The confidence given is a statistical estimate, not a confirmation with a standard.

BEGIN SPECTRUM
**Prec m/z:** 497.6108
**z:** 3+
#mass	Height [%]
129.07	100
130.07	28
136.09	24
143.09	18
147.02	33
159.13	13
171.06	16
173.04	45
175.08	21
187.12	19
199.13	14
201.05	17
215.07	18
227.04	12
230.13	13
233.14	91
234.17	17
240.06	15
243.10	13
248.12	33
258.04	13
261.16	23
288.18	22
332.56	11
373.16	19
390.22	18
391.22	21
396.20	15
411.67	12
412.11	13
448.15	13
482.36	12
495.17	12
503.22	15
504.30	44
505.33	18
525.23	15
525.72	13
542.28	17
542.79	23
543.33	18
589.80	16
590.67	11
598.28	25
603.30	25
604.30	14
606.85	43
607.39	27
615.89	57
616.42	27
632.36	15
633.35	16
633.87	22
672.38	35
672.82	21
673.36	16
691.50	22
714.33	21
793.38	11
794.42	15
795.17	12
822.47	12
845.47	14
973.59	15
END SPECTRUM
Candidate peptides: {"FLEQQNKVLE[+14.0157]TK": 0.90}
Formula: C67H111N17O21; Monoisotopic mass: 1489.8140 Da; Precursor error: -2.3 ppm; Cleavages seen: 10 of 11; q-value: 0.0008; Residues the ladder does not order: N6-K7
Fragment assignments: 129.07 (y1-H2O+) | 233.14 (a2+) | 615.89 (y10++) | 504.30 (y4+) | 606.85 (y10-H2O++) | 672.38 (y11++) | 248.12 (y2+) | 147.02 (y1+) | 603.30 (y5+) | 261.16 (b2+) | 391.22 (y3+) | 373.16 (y3-H2O+ or b3-NH3+) | 390.22 (b3+) | 505.33 (y4+ 13C) | 973.59 (y8+) | 845.47 (y7+) | 230.13 (y2-H2O+) | 243.10 (b2-H2O+)

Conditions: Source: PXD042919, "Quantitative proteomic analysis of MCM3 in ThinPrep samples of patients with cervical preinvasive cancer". The sample derives from Homo sapiens. Recorded for this sample: material: cervical cytology cells (ThinPrep liquid-based sample); method: Orbitrap Fusion, DDA. Proteolysis was carried out with trypsin. Expect fragment mass errors of up to 0.5 m/z.